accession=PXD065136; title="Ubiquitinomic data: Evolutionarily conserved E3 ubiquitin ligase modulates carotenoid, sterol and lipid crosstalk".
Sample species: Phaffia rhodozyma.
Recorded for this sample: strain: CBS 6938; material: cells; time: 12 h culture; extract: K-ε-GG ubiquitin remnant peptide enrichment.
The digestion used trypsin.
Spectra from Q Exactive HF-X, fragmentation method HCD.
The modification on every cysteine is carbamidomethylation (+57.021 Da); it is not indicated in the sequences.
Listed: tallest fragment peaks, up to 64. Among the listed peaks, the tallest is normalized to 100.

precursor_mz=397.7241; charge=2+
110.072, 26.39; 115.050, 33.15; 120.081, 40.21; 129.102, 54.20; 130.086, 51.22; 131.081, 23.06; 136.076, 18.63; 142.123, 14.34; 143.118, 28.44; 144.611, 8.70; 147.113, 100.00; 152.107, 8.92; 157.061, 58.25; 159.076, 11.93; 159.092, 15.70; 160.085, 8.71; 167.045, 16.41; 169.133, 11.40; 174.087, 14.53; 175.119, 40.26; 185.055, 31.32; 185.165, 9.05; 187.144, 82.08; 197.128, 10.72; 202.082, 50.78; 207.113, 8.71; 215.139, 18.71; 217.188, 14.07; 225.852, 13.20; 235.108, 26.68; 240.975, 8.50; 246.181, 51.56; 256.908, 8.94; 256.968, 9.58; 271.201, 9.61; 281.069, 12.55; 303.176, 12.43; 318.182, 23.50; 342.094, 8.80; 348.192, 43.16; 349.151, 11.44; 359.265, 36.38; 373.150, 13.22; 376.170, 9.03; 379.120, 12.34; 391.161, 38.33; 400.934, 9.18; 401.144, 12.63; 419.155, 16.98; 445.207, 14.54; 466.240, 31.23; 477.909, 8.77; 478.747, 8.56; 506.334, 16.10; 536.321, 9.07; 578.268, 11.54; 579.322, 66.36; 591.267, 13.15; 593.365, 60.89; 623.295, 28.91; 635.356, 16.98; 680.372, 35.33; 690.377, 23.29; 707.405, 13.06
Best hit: SNSFLVK, 99%
Modified residues: none | Elemental formula: C36H59N9O11 | Explained intensity: 40% | Protein: 60S ribosomal protein L28 (A0A0F7SGH5) | Taxon: Phaffia rhodozyma
Fragment assignments:
110.072, 26.39 ?; 115.050, 33.15 ?; 120.081, 40.21 imm F; 129.102, 54.20 y1-H2O; 130.086, 51.22 y1-NH3; 131.081, 23.06 ?; 136.076, 18.63 ?; 142.123, 14.34 ?; 143.118, 28.44 ?; 144.611, 8.70 ?; 147.113, 100.00 y1; 152.107, 8.92 ?; 157.061, 58.25 ?; 159.076, 11.93 ?; 159.092, 15.70 ?; 160.085, 8.71 ?; 167.045, 16.41 ?; 169.133, 11.40 ?; 174.087, 14.53 a2; 175.119, 40.26 ?; 185.055, 31.32 b2-NH3; 185.165, 9.05 ?; 187.144, 82.08 ?; 197.128, 10.72 ?; 202.082, 50.78 b2; 207.113, 8.71 ?; 215.139, 18.71 ?; 217.188, 14.07 ?; 225.852, 13.20 ?; 235.108, 26.68 ?; 240.975, 8.50 ?; 246.181, 51.56 y2; 256.908, 8.94 ?; 256.968, 9.58 ?; 271.201, 9.61 ?; 281.069, 12.55 ?; 303.176, 12.43 ?; 318.182, 23.50 ?; 342.094, 8.80 ?; 348.192, 43.16 int. SFL; 349.151, 11.44 int. NSF; 359.265, 36.38 y3; 373.150, 13.22 ?; 376.170, 9.03 ?; 379.120, 12.34 ?; 391.161, 38.33 ?; 400.934, 9.18 ?; 401.144, 12.63 ?; 419.155, 16.98 b4-NH3; 445.207, 14.54 ?; 466.240, 31.23 ?; 477.909, 8.77 ?; 478.747, 8.56 ?; 506.334, 16.10 y4; 536.321, 9.07 ?; 578.268, 11.54 ?; 579.322, 66.36 ?; 591.267, 13.15 ?; 593.365, 60.89 y5; 623.295, 28.91 ?; 635.356, 16.98 ?; 680.372, 35.33 ?; 690.377, 23.29 y6-NH3; 707.405, 13.06 y6